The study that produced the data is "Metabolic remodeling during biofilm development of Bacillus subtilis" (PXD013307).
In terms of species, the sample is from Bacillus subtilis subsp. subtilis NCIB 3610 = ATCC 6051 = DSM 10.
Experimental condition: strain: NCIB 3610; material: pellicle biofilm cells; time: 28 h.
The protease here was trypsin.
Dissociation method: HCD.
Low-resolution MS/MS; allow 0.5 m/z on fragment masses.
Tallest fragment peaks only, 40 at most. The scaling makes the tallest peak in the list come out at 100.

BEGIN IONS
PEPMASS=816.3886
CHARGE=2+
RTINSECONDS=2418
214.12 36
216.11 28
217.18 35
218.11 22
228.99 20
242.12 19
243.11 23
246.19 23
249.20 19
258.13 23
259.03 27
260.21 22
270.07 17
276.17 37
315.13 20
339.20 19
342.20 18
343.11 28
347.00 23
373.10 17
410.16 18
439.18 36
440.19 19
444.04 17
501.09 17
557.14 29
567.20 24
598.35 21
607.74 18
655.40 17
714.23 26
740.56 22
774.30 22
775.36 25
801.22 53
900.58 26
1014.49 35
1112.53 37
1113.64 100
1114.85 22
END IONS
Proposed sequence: GGVEFQNVSFQYEK [very strong]
Chemical formula: C74H106N18O24
Calculated monoisotopic mass: 1630.7627 Da
Precursor mass error: -0.1 ppm
Share of listed intensity explained: 33%
Bond coverage: 8 of 13
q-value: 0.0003
Source protein: Putative multidrug export ATP-binding/permease protein YgaD (ygaD, P71082)
Residues: 339-352
Organism: Bacillus subtilis
Peak assignments: 276.17 is y2 +EK; 439.18 is y3 +Y; 567.20 is y4 +Q; 714.23 is y5 +F; 801.22 is y6 +S; 1014.49 is y8 +NV; 214.12 is b3 +GGV; 343.11 is b4 +E; 258.13 is y2-H2O; 259.03 is y2-NH3; 315.13 is a4